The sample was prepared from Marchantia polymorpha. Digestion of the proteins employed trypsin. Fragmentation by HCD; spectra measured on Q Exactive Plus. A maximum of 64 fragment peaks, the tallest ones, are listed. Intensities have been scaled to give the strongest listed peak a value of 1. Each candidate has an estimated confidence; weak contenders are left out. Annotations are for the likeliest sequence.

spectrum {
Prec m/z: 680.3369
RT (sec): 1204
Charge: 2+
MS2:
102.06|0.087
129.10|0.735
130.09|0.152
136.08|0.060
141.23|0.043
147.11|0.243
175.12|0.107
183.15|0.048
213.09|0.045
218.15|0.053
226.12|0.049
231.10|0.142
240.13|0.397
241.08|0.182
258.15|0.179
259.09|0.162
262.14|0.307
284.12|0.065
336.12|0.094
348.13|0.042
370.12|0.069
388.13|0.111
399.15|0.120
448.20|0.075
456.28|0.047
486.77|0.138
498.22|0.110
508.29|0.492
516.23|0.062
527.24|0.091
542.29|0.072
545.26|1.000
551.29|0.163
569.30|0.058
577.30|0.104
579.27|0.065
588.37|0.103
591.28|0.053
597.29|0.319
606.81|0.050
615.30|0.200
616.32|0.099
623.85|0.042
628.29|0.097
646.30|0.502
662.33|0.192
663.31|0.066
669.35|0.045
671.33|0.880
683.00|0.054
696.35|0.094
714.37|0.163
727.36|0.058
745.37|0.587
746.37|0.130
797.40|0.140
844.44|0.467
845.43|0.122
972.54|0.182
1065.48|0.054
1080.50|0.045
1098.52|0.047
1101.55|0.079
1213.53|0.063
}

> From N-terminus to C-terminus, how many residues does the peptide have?
The peptide is 12 residues long.

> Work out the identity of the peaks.
a1 at 102.06; y1-H2O at 129.10; y1-NH3 at 130.09; y1 at 147.11; a2 at 231.10; int EK-H2O at 240.13; b2-H2O at 241.08; int EK at 258.15; b2 at 259.09; y2 at 262.14; int PGE at 284.12; b3-H2O at 370.12; b3 at 388.13; int PGED at 399.15; y4 at 448.20; y9++ at 486.77; b4-H2O at 498.22; b4 at 516.23; y5-H2O at 527.24; y10-H2O++ at 542.29; y5 at 545.26; y10++ at 551.29; b5-H2O at 597.29; y11-H2O++ at 606.81; b5 at 615.30; y6-H2O at 628.29; y6 at 646.30; parent-H2O++ at 671.33; b6-H2O at 696.35; b6 at 714.37; y7-H2O at 727.36; y7 at 745.37; b7-H2O at 797.40; y8 at 844.44; y9 at 972.54; b10-H2O at 1080.50; b10 at 1098.52

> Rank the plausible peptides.
- EEEKVVTPGEDK, 0.99

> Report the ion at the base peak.
m/z: 545.26 | Ion: y5 | Description: the last 5 residues (PGEDK), charge 1+

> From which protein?
Hyaluronan/mRNA-binding protein domain-containing protein (AXG93_402s1140, A0A176WDL4), residues 289 to 300 (shared; other genes: 1).

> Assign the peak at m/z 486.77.
The identity of the m/z 486.77 peak is y9++: the last 9 residues (KVVTPGEDK), charge 2+.